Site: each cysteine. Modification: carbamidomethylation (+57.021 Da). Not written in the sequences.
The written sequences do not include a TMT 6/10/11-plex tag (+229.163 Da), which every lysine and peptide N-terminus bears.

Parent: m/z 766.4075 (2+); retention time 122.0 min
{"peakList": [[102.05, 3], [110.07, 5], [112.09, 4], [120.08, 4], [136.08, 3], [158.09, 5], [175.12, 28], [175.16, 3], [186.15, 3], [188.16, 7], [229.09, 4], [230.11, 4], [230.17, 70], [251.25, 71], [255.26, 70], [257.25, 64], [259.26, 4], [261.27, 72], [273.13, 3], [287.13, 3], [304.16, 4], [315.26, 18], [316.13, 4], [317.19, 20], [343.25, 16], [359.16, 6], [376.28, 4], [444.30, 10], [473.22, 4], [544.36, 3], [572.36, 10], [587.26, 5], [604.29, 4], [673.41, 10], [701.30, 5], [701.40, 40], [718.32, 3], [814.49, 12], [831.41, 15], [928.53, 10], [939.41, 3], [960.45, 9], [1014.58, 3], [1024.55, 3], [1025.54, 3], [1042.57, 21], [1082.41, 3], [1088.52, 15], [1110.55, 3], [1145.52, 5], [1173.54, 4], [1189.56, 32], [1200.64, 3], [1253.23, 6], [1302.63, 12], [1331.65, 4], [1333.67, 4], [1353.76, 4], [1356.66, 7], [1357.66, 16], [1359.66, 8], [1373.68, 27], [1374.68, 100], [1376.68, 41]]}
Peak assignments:
175.12: y1 +R
304.16: y2 +E
604.29: y4 +NW
718.32: y5 +N
831.41: y6 +I
960.45: y7 +E
1088.52: y8 +Q
1189.56: y9 +T
343.25: b1 +L
444.30: b2 +T
572.36: b3 +Q
701.40: b4 +E
814.49: b5 +I
928.53: b6 +N
1042.57: b7 +N
158.09: y1-NH3
287.13: y2-NH3
473.22: y3-NH3
587.26: y4-NH3
701.30: y5-NH3
1024.55: b7-H2O
1025.54: b7-NH3
315.26: a1
544.36: a3
673.41: a4
1014.58: a7
359.16: internal TQE
102.05: immonium E
112.09: immonium R-NH3
230.17: tag ion
Top hit: LTQEINNWER (prob. 0.99)
PTMs: only the fixed ones
Elemental formula: C64[13C]4H107N18[15N]O21
Mass error: +0.7 ppm
Share of listed intensity explained: 39%
Bond coverage: 9 of 9
From protein: Protein kinase domain-containing protein (MGAL_10B041998, A0A8B6DPF9)
Position in protein: 490-499
Taxon: Mytilus galloprovincialis
Stretches of unproven order: none

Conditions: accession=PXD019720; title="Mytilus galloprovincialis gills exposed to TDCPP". The sample was sourced from Mytilus galloprovincialis. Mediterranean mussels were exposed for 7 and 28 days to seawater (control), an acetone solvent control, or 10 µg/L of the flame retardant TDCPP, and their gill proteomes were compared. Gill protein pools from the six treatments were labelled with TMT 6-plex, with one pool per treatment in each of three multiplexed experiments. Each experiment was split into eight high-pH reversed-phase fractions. Sample details: run type: fraction series; material: gills; mixed conditions: control, solvent control (acetone) and TDCPP 10 µg/L at 7 and 28 days; extract: high pH reversed-phase peptide fraction; fraction: fraction 4. Digestion was done with trypsin. Note that the instrument was LTQ Orbitrap Elite.